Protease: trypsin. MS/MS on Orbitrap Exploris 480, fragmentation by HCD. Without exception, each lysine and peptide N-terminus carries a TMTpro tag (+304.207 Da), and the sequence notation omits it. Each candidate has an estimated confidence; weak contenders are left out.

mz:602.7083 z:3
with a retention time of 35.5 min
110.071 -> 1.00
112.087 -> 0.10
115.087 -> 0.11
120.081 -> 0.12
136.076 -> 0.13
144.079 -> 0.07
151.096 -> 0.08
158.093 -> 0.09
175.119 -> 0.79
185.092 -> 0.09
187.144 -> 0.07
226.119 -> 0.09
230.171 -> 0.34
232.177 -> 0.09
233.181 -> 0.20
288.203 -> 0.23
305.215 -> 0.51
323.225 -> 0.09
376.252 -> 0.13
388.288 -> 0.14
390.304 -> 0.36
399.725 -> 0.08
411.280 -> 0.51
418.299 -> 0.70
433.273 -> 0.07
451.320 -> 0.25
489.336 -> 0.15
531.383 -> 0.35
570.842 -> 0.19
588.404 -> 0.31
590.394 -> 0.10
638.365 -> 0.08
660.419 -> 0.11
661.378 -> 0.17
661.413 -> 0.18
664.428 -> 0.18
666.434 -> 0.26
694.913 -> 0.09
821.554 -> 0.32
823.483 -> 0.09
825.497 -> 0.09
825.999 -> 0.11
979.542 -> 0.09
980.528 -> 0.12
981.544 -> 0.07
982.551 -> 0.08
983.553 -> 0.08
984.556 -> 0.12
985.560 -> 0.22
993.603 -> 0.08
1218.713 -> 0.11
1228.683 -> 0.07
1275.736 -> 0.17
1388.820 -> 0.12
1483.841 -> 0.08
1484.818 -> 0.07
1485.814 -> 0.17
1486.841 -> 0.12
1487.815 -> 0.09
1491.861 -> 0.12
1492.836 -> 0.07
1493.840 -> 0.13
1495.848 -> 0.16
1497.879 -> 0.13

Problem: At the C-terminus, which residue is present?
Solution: R, arginine.

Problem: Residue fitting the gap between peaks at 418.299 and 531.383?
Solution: The match is leucine or isoleucine (L/I): gap 113.084, residue mass 113.084.

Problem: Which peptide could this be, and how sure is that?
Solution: ILGPQGN(deam)TIKR
Certainty: almost certain, 99%

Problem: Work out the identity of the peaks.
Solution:
175.119 → y1+
821.554 → y4+
411.280 → y4++
993.603 → y6+
1218.713 → y8+
1275.736 → y9+
638.365 → y9++
1388.820 → y10+
694.913 → y10++
418.299 → b1+
531.383 → b2+
588.404 → b3+
985.560 → b7+
158.093 → y1-NH3+
590.394 → y2-NH3+
390.304 → a1+
112.087 → immonium R-NH3
305.215 → intact tag